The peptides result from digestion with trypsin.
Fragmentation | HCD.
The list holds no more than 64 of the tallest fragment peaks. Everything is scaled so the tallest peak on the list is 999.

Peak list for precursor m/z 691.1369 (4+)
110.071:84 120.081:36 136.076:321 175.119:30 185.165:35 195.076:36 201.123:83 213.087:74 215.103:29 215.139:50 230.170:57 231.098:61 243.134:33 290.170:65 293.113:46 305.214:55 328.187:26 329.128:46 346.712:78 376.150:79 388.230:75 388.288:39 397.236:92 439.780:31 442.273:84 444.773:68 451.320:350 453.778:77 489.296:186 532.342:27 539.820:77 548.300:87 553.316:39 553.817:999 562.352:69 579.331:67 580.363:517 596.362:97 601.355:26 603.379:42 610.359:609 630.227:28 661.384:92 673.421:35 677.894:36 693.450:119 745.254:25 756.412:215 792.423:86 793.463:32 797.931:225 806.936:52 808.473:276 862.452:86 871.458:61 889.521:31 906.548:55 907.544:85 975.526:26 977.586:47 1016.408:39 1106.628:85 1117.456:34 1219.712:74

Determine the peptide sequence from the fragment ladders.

Precursor: m/z 691.1369; charge: 4+; neutral mass: 2760.518 Da.

From a start of water plus a proton (19.018), the y ions read from the C-terminal end:
y1 451.320: +432.302 = K(+304.21)
y2 580.363: +129.043 = E
y3 693.450: +113.087 = L/I
y4 808.473: +115.023 = D
y5 907.544: +99.071 = V
Gap from the last y ion to MH+: 1853.98 = a gap, left open

b ladder, starting at 1.007 for a proton, read from the N-terminus:
b1 442.273: +441.266 = H with the terminal +304.21
b2 579.331: +137.058 = H
b4 793.463: +214.132 = a gap that may be L/I + T (this step gives no order)
b5 906.548: +113.085 = L/I
b6 977.586: +71.038 = A
b7 1106.628: +129.042 = E
b8 1219.712: +113.084 = L/I

Given the precursor mass, the b ion at 1219.712 and the y ion at 907.544 break bonds that are 635.28 apart: a gap, left open

Putting the steps together: [+304.2071]-HH<gap 214.132>LAEL<gap 635.28>VDLEK[+304.2071]. This is not a full sequence. L is written for L/I.

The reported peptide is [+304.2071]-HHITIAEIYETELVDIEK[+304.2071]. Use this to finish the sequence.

IT weighs 214.132, for the gap of 214.132.
YETEL weighs 635.280, for the gap of 635.28.
The peptide's calculated mass is 2760.519 Da.

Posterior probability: 99%
Peak identities: 553.82 b7++; 610.36 b8++; 580.36 y2; 451.32 y1; 136.08 imm. Y; 808.47 y4; 797.93 b11-H2O++; 756.41 b10++; 489.30 b6++; 693.45 y3; 397.24 b4++; 862.45 b12-H2O++; 907.54 y5; 1106.63 b7; 442.27 b1; 110.07 imm. H; 346.71 b3++; 453.78 b5++; 388.23 b4-H2O++; 1219.71 b8; 213.09 ET-H2O internal; 562.35 y2-H2O; 444.77 b5-H2O++; 579.33 b2; 290.17 b2++; 231.10 ET internal; 871.46 b12++; 305.21 whole tag; 906.55 b5; 806.94 b11++; 215.14 IT internal; 977.59 b6; 293.11 YE internal; 243.13 EI internal; 793.46 b4; 215.10 VD internal; 601.36 b8-H2O++; 328.19 LVD internal